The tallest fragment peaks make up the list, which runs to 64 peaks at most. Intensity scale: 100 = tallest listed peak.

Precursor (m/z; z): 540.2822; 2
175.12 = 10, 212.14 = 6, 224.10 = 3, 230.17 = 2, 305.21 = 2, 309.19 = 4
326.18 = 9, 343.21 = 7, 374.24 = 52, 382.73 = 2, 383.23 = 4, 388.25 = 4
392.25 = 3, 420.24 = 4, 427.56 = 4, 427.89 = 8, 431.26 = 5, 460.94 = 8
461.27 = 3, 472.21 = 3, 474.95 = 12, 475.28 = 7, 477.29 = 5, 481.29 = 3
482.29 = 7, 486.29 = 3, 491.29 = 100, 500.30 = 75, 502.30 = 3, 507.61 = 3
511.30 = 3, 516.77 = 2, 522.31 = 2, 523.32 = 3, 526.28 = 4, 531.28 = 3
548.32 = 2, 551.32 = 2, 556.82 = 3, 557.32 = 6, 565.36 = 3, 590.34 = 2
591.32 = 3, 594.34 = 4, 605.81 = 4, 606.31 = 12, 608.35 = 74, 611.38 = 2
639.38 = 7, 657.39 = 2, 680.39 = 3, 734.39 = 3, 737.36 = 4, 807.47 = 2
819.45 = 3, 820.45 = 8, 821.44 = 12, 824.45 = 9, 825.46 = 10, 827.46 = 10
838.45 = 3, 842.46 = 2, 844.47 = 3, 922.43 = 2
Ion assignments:
175.12: y(1) +R
343.21: y(3) +PA
511.30: y(5) +PA
608.35: y(6) +P
472.21: b(1) +[+304.2071]-S[+79.9663]
737.36: b(4) +PPA
326.18: y(3)-NH3
591.32: y(6)-NH3
639.38: b(4)-H3PO4
807.47: b(6)-H3PO4
491.29: parent-H3PO4(2+)
531.28: parent-H2O(2+)
305.21: tag ion
Assignment: [+304.2071]-S[+79.9663]PPAPAR (confidence 95%)
Modified residues: a TMTpro tag on the N-terminus and phosphorylation on S1 | Calculated mass: 1078.5497 Da | Error: +0.1 ppm | Share of listed intensity explained: 39% | Cleavages seen: 4 of 6 | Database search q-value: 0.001 | Order taken from the database: P3-A4, P5-A6

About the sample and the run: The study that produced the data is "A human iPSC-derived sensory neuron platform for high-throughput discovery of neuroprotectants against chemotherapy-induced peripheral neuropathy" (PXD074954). The biological material was derived from Homo sapiens. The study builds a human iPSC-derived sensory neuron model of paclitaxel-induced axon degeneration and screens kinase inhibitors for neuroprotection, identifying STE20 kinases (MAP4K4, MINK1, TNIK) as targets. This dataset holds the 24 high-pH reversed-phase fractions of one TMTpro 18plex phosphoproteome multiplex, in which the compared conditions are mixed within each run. The sample: run type: fraction series; extract: Fe-NTA phosphopeptide enrichment; fraction: 19. The peptides come from proteins digested with trypsin. Peptides were fragmented with HCD and the spectra were recorded on Orbitrap Ascend.